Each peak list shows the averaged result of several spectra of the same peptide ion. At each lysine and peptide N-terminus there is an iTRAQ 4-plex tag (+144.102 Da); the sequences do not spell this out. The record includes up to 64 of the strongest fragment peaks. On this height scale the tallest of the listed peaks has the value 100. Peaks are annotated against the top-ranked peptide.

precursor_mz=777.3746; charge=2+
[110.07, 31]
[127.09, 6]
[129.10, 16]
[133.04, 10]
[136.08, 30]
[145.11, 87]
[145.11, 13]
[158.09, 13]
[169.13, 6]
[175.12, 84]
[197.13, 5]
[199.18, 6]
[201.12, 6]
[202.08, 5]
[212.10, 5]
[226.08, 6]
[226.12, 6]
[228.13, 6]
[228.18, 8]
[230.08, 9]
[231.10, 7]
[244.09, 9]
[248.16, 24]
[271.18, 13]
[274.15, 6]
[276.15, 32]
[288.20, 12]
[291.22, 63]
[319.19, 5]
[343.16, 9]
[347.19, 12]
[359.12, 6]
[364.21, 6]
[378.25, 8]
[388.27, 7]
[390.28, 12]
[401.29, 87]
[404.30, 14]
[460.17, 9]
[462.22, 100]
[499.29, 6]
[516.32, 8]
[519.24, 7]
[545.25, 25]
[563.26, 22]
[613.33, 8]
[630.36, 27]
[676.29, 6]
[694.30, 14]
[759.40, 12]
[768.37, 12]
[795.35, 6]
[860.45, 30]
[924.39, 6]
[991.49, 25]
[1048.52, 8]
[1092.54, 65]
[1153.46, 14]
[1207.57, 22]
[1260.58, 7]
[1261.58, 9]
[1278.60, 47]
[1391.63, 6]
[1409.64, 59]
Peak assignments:
b3: 462.22
tag ion: 145.11
y3: 401.29
y1: 175.12
y9: 1092.54
y11: 1278.60
b1: 276.15
y7: 860.45
y5: 630.36
b4-18: 545.25
y8: 991.49
a1: 248.16
b4: 563.26
y10: 1207.57
b9: 1153.46
b5: 694.30
y1-17: 158.09
y2-17: 271.18
y2: 288.20
y6: 759.40
b2: 347.19
p-18^2: 768.37
y11-17: 1261.58
internal EN: 244.09
internal NDL: 343.16
internal ND: 230.08
internal TEND: 460.17
y4: 516.32
y5-17: 613.33
y11-18: 1260.58
internal TE: 231.10
b7: 924.39
b5-18: 676.29
y4-17: 499.29
internal EN-18: 226.08
b6: 795.35
internal END: 359.12
internal ND-28: 202.08
a2: 319.19
Best candidate: MADTMTENDLLR
Confidence: 99%
Close rivals: none
Formula: C60[13C]3H108N17[15N]O23S2
Theoretical neutral mass: 1552.7347 Da
Intensity explained: 72%
Bonds covered: 11 of 11
Protein match: Falcilysin (FLN, Q76NL8)
Location: 1088-1099
Organism: Plasmodium falciparum
Stretches of unproven order: none

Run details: organism=Plasmodium falciparum. Fragmentation method: HCD.